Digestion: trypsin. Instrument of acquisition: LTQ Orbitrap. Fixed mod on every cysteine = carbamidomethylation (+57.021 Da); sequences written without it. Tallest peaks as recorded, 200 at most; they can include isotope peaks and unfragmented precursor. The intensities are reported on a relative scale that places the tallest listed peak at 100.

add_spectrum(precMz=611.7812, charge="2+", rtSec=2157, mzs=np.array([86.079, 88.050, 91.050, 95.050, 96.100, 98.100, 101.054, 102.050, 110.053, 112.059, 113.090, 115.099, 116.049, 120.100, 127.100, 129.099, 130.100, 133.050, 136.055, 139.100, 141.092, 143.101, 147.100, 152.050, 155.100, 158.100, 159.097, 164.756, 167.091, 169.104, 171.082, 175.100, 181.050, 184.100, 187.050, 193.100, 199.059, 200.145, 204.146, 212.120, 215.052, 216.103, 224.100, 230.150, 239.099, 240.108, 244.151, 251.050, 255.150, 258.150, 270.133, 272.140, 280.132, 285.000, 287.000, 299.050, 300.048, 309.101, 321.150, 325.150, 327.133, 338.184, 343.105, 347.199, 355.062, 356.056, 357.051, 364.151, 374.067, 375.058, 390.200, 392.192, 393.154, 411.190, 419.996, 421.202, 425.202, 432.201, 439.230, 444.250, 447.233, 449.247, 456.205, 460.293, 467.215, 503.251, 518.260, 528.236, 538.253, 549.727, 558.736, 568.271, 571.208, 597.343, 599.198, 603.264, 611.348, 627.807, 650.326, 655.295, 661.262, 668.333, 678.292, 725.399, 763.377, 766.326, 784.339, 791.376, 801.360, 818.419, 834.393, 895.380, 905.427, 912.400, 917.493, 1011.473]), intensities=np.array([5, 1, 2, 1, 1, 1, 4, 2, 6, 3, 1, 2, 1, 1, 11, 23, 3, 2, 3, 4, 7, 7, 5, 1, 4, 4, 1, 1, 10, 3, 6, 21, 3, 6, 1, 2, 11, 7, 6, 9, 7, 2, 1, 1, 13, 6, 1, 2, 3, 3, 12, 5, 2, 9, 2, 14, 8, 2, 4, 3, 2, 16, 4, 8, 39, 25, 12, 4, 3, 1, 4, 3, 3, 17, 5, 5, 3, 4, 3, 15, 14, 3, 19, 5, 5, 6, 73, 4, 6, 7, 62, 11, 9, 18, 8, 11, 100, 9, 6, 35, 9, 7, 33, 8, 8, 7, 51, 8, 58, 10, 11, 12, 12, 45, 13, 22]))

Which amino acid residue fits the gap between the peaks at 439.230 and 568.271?
That is a gap of 129.041, so it matches glutamate (E) (residue mass 129.043).

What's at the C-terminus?
R, that is, arginine.

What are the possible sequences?
[Gln->pyro-Glu]-QAKQESTEYR
Confidence in the match: 98%

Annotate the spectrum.
784.339 [y6], 912.400 [y7], 655.295 [b6], 338.184 [y2], 895.380 [y7-NH3], 603.264 [prec-NH3^2+], 568.271 [b5], 766.326 [y6-H2O], 467.215 [y3], 321.150 [y2-NH3], 439.230 [b4]

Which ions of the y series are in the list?
y2, y3, y6 and y7.

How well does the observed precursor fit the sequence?
Calculated m/z 611.7886 implies an error of -12.0 ppm.

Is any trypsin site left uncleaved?
1 missed, following K3.